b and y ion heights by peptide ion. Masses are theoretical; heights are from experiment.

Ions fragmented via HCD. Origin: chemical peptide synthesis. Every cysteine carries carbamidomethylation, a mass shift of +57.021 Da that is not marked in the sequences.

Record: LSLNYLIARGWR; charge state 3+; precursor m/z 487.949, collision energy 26
674.878  100 "y11++"; 631.362  76 "y10++"; 574.820  40 "y9++"; 517.798  12 "y8++"
436.267  5 "y7++"; 379.725  2 "y6++"; 201.123  11 "b2"; 175.119  1 "y1"

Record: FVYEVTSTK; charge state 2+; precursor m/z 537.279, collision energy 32
926.483  10 "y8"; 827.415  100 "y7"; 664.351  20 "y6"; 535.309  21 "y5"
436.240  18 "y4"; 414.211  3 "y7++"; 335.193  12 "y3"; 248.160  5 "y2"
247.144  18 "b2"; 147.113  3 "y1"

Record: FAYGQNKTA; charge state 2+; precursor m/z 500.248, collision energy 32
852.421  35 "y8"; 781.384  99 "y7"; 618.321  81 "y6"; 567.256  4 "b5"
561.299  8 "y5"; 439.198  4 "b4"; 433.241  20 "y4"; 391.196  19 "y7++"
382.176  8 "b3"; 319.198  20 "y3"; 219.113  100 "b2"

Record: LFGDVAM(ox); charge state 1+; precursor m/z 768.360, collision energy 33
655.276  9 "y6"; 603.314  13 "b6"; 532.277  13 "b5"; 508.207  13 "y5"
433.208  89 "b4"; 336.159  17 "y3"; 318.181  14 "b3"; 261.160  37 "b2"
237.090  100 "y2"; 166.053  49 "y1"

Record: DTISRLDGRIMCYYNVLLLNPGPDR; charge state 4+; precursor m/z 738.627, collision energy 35
1206.114  3 "b20++"; 1149.093  4 "b19++"; 1092.551  22 "b18++"; 1036.009  46 "b17++"
994.568  7 "y9"; 979.467  40 "b16++"; 929.932  58 "b15++"; 881.484  21 "y8"
872.911  17 "b14++"; 804.412  2 "b20+++"; 801.410  13 "b7"; 791.379  24 "b13++"
768.400  29 "y7"; 766.398  2 "b19+++"; 709.848  13 "b12++"; 655.316  42 "y6"
653.313  9 "b16+++"; 629.832  1 "b11++"; 620.291  2 "b15+++"; 573.299  3 "b5"
541.273  100 "y5"; 527.922  1 "b13+++"; 473.567  2 "b12+++"; 444.220  14 "y4"
387.199  8 "y3"; 328.162  3 "y6++"; 271.140  27 "y5++"; 217.082  4 "b2"
175.119  28 "y1"

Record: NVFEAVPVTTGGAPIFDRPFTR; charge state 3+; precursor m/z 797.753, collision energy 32
1089.571  20 "y20++"; 1016.037  9 "y19++"; 951.515  12 "y18++"; 915.997  11 "y17++"
866.462  100 "y16++"; 817.936  2 "y15++"; 768.402  6 "y14++"; 717.878  2 "y13++"
676.389  11 "y5"; 667.354  2 "y12++"; 660.335  3 "b6"; 574.814  1 "y9++"
561.267  9 "b5"; 520.288  4 "y4"; 490.230  4 "b4"; 361.187  7 "b3"
214.119  14 "b2"; 175.119  3 "y1"

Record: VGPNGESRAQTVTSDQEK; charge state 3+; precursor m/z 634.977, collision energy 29
1106.532  2 "y10"; 1097.533  2 "b11"; 907.437  19 "y8"; 902.427  77 "y17++"
873.916  40 "y16++"; 825.390  100 "y15++"; 806.389  14 "y7"; 768.368  100 "y14++"
739.858  28 "y13++"; 707.321  44 "y6"; 675.336  42 "y12++"; 631.820  7 "y11++"
606.273  14 "y5"; 554.257  2 "b6"; 549.270  7 "b11++"; 519.241  2 "y4"
498.746  5 "b10++"; 454.222  2 "y8++"; 404.214  9 "y3"; 403.698  2 "y7++"
368.193  7 "b4"; 276.155  5 "y2"; 254.150  2 "b3"; 157.097  9 "b2"
147.113  9 "y1"

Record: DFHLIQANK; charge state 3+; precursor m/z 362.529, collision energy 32
686.420  3 "y6"; 626.330  4 "b5"; 573.336  3 "y5"; 513.246  27 "b4"
460.251  10 "y4"; 412.243  3 "y7++"; 400.162  100 "b3"; 332.193  31 "y3"
261.156  29 "y2"; 147.113  38 "y1"

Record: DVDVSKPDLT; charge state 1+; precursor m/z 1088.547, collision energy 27
973.520  9 "y9"; 969.489  35 "b9"; 874.452  7 "y8"; 856.405  25 "b8"
759.425  21 "y7"; 741.378  7 "b7"; 660.356  37 "y6"; 644.325  18 "b6"
573.324  32 "y5"; 516.230  78 "b5"; 445.229  20 "y4"; 429.198  74 "b4"
330.130  100 "b3"; 215.103  11 "b2"

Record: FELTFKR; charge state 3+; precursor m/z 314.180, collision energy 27
664.414  5 "y5"; 551.330  100 "y4"; 450.282  55 "y3"; 397.232  17 "y6++"
332.711  27 "y5++"; 303.214  29 "y2"; 277.118  7 "b2"; 276.169  34 "y4++"
225.645  6 "y3++"; 175.119  28 "y1"

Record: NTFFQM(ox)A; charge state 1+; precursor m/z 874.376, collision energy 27
785.329  60 "b6"; 760.333  11 "y6"; 659.286  57 "y5"; 638.293  62 "b5"
512.217  93 "y4"; 510.235  41 "b4"; 365.149  100 "y3"; 363.166  57 "b3"
237.090  33 "y2"; 216.098  11 "b2"

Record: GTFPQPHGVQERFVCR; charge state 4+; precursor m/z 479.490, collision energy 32
805.404  2 "y13++"; 756.878  6 "y12++"; 692.849  100 "y11++"; 644.322  9 "y10++"
586.295  8 "y14+++"; 575.793  11 "y9++"; 547.282  1 "y8++"; 537.272  14 "y13+++"
497.748  1 "y7++"; 462.235  9 "y11+++"; 429.884  5 "y10+++"; 403.198  4 "b4"
175.119  3 "y1"; 159.076  5 "b2"

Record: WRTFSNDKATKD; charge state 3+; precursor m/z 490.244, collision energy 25
1106.538  5 "b9"; 1035.501  6 "b8"; 907.406  48 "b7"; 792.379  19 "b6"
791.389  8 "y7"; 678.336  31 "b5"; 677.346  28 "y6"; 668.344  91 "b11++"
641.823  4 "y11++"; 604.296  69 "b10++"; 591.304  23 "b4"; 562.320  25 "y5"
553.773  22 "b9++"; 518.254  11 "b8++"; 454.206  13 "b7++"; 444.235  6 "b3"
439.714  9 "y8++"; 434.225  100 "y4"; 396.693  10 "b6++"; 396.198  8 "y7++"
363.187  16 "y3"; 343.188  6 "b2"; 339.672  15 "b5++"; 339.177  22 "y6++"
281.663  42 "y5++"; 262.140  26 "y2"; 134.045  65 "y1"